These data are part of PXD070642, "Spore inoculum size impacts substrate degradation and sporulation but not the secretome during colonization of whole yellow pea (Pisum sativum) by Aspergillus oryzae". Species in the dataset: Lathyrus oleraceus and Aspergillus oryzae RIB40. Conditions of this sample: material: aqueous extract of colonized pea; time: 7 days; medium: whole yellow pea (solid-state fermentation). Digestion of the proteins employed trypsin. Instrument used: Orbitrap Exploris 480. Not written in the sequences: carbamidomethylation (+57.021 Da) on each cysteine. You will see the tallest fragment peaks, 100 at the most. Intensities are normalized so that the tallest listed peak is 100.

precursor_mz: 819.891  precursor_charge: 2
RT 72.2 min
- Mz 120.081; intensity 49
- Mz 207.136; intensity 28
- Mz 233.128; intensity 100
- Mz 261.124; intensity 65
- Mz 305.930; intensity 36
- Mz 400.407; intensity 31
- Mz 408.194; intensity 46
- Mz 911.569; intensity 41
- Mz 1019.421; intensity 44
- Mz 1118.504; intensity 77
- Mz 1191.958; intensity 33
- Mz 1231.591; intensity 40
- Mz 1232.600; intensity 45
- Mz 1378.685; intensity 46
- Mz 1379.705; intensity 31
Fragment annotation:
mz,ion
1118.504,y10
1231.591,y11 +L
261.124,b2 +PY
408.194,b3 +F
233.128,a2
120.081,imm F
1232.600,y11 13C
Ranking:
1. PYFLVDDMDEGPLK (confidence 0.90)
Monoisotopic mass: 1637.7647 Da
Backbone bonds with an ion: 3 of 13
Neutral mass: 1637.767 Da
Order taken from the database: P1-Y2, V5-K14